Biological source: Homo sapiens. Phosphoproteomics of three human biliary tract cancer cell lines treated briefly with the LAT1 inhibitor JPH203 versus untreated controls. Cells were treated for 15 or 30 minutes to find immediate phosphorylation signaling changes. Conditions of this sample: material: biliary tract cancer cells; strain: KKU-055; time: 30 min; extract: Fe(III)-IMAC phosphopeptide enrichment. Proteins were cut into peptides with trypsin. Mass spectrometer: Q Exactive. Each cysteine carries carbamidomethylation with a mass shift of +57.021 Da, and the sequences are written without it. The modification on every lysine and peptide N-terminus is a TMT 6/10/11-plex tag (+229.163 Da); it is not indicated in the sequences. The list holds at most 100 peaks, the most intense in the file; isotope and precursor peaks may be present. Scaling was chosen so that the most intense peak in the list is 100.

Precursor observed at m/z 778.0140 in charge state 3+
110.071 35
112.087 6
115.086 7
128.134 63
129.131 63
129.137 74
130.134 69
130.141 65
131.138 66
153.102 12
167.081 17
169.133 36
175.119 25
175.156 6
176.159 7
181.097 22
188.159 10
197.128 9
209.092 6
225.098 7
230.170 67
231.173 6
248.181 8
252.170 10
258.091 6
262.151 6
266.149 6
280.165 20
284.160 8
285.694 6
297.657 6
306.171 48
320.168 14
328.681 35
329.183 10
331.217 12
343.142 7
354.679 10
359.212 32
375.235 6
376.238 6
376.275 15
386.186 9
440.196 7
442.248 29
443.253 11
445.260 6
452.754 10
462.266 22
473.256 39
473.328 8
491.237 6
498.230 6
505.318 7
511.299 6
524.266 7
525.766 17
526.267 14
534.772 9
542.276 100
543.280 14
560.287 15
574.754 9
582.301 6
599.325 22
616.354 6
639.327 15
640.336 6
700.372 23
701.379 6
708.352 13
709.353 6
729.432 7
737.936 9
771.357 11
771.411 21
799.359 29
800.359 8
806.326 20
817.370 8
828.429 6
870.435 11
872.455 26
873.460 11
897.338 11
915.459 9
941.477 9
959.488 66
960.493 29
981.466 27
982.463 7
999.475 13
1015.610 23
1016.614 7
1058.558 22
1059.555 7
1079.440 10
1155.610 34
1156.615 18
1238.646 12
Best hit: ENS(ph)PCVT(ph)PVSTATHSLSR, very high, 99%
Share of listed intensity explained: 66%
Bonds covered: 14 of 17
Protein: Retinoblastoma-like protein 2 (RBL2, Q08999)
Precursor neutral mass: 2331.020 Da
Stretches of unproven order: S3-C5, V6-T7
Identified fragments: 175.119 is y1, 262.151 is y2, 375.235 is y3, 462.266 is y4, 599.325 is y5, 700.372 is y6, 771.411 is y7, 872.455 is y8, 959.488 is y9, 1058.558 is y10, 1155.610 is y11, 359.212 is b1, 473.256 is b2, 897.338 is b5, 582.301 is y5-NH3, 941.477 is y9-H2O, 1238.646 is y12-H3PO4, 542.276 is b3-H3PO4, 639.327 is b4-H3PO4, 799.359 is b5-H3PO4, 331.217 is a1, 445.260 is a2, 169.133 is int(PV-CO), 197.128 is int(PV), 225.098 is int(HS), 258.091 is int(PC), 266.149 is int(PVS-H2O), 284.160 is int(PVS), 110.071 is Imm-H, 112.087 is Imm-R-NH3, 230.170 is whole tag, 128.134 is tag reporter, 129.131 is tag reporter, 129.137 is tag reporter, 130.134 is tag reporter, 130.141 is tag reporter, 131.138 is tag reporter, 231.173 is whole tag M+1, 543.280 is b3-H3PO4 M+1, 640.336 is b4-H3PO4 M+1, 701.379 is y6 M+1, 800.359 is b5-H3PO4 M+1, 873.460 is y8 M+1, 960.493 is y9 M+1, 1059.555 is y10 M+1, 1156.615 is y11 M+1